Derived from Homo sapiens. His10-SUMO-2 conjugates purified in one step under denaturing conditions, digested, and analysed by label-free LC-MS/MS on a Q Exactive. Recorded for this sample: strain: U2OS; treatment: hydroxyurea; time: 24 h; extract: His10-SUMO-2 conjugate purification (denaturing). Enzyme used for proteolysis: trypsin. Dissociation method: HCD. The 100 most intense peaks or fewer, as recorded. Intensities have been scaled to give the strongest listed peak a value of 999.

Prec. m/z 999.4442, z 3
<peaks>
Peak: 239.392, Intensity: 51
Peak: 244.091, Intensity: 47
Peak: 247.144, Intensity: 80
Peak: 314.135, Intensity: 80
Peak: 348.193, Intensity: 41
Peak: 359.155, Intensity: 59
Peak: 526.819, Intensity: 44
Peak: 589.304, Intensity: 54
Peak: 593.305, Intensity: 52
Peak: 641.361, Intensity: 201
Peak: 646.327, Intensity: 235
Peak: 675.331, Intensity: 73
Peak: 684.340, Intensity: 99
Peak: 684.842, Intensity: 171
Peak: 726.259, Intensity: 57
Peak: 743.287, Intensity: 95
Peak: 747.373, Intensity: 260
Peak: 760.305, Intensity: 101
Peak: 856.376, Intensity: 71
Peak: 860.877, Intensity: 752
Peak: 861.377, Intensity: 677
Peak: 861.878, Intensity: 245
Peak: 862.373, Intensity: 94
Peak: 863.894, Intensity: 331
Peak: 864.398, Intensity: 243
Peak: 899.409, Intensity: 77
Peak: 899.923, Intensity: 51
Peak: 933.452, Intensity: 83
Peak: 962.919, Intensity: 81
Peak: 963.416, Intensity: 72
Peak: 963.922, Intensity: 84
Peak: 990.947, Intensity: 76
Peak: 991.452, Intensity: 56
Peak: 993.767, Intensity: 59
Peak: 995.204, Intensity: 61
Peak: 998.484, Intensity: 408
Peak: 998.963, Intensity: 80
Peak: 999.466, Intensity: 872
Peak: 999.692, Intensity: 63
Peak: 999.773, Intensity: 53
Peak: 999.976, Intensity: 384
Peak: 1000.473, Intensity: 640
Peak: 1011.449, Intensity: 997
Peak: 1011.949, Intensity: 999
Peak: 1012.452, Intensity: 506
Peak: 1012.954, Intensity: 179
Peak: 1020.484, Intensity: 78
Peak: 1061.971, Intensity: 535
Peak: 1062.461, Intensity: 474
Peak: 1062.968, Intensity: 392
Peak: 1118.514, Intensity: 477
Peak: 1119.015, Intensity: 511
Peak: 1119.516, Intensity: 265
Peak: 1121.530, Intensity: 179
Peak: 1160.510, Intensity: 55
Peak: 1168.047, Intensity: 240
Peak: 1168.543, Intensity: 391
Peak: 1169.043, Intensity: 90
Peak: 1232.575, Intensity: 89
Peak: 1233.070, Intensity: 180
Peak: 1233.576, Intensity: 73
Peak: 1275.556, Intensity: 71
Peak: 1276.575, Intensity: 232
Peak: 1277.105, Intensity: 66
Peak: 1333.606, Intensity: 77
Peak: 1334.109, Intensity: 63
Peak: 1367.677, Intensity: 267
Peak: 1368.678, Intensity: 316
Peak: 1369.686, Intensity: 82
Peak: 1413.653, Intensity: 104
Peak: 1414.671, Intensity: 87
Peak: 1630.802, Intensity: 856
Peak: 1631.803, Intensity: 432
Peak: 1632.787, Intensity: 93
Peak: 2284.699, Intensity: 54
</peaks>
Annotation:
1160.51  y9+
860.88  y14++
962.92  y16++ +GF
1061.97  y18++ +TP
1118.51  y19++ +I
1168.05  y20++ +V
1232.58  y21++ +E
1333.61  y23++ +N(+0.98)S
1276.58  b12+
1011.45  b19++
743.29  b7-H2O+
856.38  b8-H2O+
993.77  prec-NH3+++
861.38  y14++ iso1
861.88  y14++ iso2
862.37  y14++ iso3
963.42  y16++ iso1
963.92  y16++ iso2
1011.95  b19++ iso1
1012.45  b19++ iso2
1012.95  b19++ iso3
1119.02  y19++ iso1
1119.52  y19++ iso2
1168.54  y20++ iso1
1169.04  y20++ iso2
1233.07  y21++ iso1
1233.58  y21++ iso2
1334.11  y23++ iso1
Interpretation: SNEN(+0.98)SEVITPGFPPNHDQGEQYEHNR
Chance of being right: 50%
Not ruled out: SNENSEVITPGFPPNHDQGEQYEHNR with an M+1 precursor, probability 20%; SN(+0.98)ENSEVITPGFPPNHDQGEQYEHNR, probability 15%
Protein: Zinc transporter ZIP10 (SLC39A10, Q9ULF5)
Species: Homo sapiens